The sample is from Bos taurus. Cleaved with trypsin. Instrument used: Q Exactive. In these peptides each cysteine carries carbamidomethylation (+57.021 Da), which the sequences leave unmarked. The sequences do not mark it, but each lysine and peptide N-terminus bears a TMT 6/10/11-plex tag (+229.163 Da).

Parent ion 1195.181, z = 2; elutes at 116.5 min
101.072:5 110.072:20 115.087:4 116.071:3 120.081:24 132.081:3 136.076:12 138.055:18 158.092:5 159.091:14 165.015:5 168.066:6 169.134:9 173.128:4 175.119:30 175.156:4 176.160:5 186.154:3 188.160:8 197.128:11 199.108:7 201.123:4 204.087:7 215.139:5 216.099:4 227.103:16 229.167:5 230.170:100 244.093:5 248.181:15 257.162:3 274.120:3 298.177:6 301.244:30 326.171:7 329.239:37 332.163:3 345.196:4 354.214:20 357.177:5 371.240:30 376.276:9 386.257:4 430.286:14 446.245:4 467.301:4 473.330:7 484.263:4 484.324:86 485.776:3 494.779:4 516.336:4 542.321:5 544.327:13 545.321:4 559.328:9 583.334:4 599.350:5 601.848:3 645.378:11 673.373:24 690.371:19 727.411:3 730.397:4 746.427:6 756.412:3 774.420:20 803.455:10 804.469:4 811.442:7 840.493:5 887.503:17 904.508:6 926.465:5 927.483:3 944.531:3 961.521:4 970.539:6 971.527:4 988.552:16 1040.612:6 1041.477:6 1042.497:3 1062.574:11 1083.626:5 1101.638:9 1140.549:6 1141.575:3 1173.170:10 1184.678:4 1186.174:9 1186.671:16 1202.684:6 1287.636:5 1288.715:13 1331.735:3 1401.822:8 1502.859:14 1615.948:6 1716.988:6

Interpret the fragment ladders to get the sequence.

The neutral mass is 2388.347 Da for the 2+ precursor at m/z 1195.181.

With water plus a proton (19.018) as the starting point, the y ladder from the C-terminus reads:
y1 175.119: +156.101 = R
y3 371.240: +196.121 = possibly P + V (order not shown)
y4 484.324: +113.084 = L/I
y5 599.350: +115.026 = D
y6 727.411: +128.061 = Q
y7 840.493: +113.082 = L/I
y9 1040.612: +200.119 = possibly L/I + S, or T + V (order not shown)
y ion 1401.822: +361.210 = an open gap
y ion 1502.859: +101.037 = T
y ion 1615.948: +113.089 = L/I
y ion 1716.988: +101.040 = T
From the final y ion to the full peptide (MH+): 672.37 = an open gap

Here is the b series, read from the N-terminus and starting from a proton (1.007):
b1 329.239: +328.232 = V with the terminal +229.16
b2 430.286: +101.047 = T
b3 544.327: +114.041 = N
b4 673.373: +129.046 = E
b5 774.420: +101.047 = T
b6 887.503: +113.083 = L/I
b7 988.552: +101.049 = T
b8 1101.638: +113.086 = L/I
b9 1202.684: +101.046 = T

Across the two ladders, b 1202.684 to the complement of y 1040.612: 147.07 = F

These singly charged ions give only part of the sequence: VTNETLTLTF[200.119 Da]LQDL[196.121 Da]R. Read L as L or I.

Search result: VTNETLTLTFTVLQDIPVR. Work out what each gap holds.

TV accounts for the 200.119 gap (calc. 200.116).
PV accounts for the 196.121 gap (calc. 196.121).
Its calculated mass is 2388.347 Da, and the precursor gives 2388.347.

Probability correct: 99%
Peak identities:
101.072: immonium Q
120.081: immonium F
158.092: y1-NH3
169.134: PV-CO internal
173.128: TV-CO internal
175.119: y1
197.128: PV internal
201.123: TV internal
215.139: TL internal
216.099: TN internal
230.170: cleaved tag
244.093: NE internal
257.162: y2-NH3
301.244: a1
326.171: DIP internal
329.239: b1
354.214: y3-NH3
357.177: LQD internal
371.240: y3
430.286: b2
467.301: y4-NH3
484.324: y4
516.336: a3
544.327: b3
599.350: y5
645.378: a4
673.373: b4
727.411: y6
746.427: a5
756.412: b5-H2O
774.420: b5
840.493: y7
887.503: b6
970.539: b7-H2O
971.527: b7-NH3
988.552: b7
1040.612: y9
1083.626: b8-H2O
1101.638: b8
1184.678: b9-H2O
1186.174: precursor-H2O^2
1186.671: precursor-NH3^2
1202.684: b9
1331.735: b10-H2O
1401.822: y12
1502.859: y13
1615.948: y14
1716.988: y15